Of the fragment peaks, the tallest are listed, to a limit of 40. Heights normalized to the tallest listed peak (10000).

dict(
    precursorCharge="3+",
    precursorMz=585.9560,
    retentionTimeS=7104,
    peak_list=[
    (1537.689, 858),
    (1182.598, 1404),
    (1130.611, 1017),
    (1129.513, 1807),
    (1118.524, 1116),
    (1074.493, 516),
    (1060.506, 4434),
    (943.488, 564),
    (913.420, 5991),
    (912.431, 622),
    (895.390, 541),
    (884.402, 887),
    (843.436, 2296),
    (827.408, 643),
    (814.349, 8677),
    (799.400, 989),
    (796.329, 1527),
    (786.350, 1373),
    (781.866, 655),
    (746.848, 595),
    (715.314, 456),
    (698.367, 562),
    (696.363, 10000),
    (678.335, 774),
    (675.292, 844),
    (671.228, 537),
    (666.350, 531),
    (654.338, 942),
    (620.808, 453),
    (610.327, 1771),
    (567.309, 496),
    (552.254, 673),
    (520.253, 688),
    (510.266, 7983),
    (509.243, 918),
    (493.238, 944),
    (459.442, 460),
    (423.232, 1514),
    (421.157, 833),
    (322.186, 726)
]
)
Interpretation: ISLSPEYVFSVSTFR with an aluminium ion in place of three protons (+23.958 Da); the site is not settled, low, 40%
Measured neutral mass: 1754.846 Da
Annotation: 696.36 y6, 814.35 b7, 510.27 y4, 913.42 b8, 843.44 y7, 1129.51 b10-H2O, 423.23 y3, 493.24 y4-NH3, 322.19 y2

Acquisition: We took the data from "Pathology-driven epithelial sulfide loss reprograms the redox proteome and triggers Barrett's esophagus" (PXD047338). Sample: Homo sapiens. Protease used: trypsin. Run on timsTOF Pro 2.